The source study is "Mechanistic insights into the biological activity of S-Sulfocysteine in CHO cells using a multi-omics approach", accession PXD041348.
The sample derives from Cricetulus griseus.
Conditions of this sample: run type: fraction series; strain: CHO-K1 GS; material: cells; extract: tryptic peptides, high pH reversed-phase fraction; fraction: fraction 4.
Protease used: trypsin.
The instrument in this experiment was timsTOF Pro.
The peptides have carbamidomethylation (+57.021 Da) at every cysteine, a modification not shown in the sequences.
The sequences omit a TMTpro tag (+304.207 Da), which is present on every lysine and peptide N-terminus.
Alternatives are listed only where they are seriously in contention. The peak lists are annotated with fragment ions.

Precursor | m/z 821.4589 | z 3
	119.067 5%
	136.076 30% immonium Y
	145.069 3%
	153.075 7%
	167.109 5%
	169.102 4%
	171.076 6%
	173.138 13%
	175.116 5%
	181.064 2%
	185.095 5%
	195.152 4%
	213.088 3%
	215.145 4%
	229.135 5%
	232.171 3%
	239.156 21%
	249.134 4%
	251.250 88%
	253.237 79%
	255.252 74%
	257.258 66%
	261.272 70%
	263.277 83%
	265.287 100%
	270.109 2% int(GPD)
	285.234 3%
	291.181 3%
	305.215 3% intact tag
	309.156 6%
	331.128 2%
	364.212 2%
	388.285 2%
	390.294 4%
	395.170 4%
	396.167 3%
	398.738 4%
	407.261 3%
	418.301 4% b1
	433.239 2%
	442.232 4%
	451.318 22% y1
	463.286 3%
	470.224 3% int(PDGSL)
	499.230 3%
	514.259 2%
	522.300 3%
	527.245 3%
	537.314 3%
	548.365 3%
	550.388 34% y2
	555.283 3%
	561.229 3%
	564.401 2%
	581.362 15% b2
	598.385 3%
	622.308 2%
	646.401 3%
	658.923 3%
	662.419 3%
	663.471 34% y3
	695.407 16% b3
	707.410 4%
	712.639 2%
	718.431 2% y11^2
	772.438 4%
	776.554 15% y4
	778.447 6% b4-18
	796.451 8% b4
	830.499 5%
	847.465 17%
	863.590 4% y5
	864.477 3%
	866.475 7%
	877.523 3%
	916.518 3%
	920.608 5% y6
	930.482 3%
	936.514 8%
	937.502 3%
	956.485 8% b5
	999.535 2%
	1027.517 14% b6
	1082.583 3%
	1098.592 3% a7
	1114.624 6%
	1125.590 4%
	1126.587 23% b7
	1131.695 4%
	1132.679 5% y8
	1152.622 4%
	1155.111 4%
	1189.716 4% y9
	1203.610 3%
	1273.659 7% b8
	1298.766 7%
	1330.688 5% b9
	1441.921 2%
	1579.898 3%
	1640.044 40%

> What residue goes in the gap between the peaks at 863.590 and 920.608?
Gap: 57.018 | Match: glycine (G) | Residue mass: 57.021

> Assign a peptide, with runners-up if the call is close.
LYNTCAVFGPDGSLLVK
Probability correct: 0.99

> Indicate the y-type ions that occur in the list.
y1, y2, y3, y4, y5, y6, y8, y9 and y11.

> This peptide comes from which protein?
Omega-amidase NIT2 (Nit2, A0A9J7GYQ6), residues 113 to 129.

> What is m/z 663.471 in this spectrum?
The ion at m/z 663.471 is y3, corresponding to the last 3 residues (LVK), charge 1+.

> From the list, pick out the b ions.
b1, b2, b3, b4, b5, b6, b7, b8 and b9.